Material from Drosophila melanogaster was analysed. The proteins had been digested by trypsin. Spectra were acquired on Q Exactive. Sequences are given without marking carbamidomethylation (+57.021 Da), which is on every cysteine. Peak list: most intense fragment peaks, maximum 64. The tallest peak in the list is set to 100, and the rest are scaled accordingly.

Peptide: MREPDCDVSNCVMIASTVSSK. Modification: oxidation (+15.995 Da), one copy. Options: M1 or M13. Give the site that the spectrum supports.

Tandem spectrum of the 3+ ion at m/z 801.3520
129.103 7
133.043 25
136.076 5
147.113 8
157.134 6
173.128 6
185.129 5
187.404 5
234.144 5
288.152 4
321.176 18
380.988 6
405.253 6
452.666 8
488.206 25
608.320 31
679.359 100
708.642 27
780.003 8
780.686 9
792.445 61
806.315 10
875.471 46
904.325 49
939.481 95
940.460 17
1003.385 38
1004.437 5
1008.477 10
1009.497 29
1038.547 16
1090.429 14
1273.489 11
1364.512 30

The modification must be on M13, not on M1, to fit b7 at 904.325, y9 at 939.481 and b8 at 1003.385. The residue carrying it is M13: MREPDCDVSNCVM(+15.99)IASTVSSK.

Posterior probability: 99%
Matched peaks:
y1-H2O: 129.103
imm C(cam): 133.043
y1: 147.113
int(IA-CO): 157.134
int(IA): 185.129
y2: 234.144
b2: 288.152
y3: 321.176
b7(2+): 452.666
y6: 608.320
y7: 679.359
y8: 792.445
b7: 904.325
y9: 939.481
b8: 1003.385
y10: 1038.547
b9: 1090.429
b11: 1364.512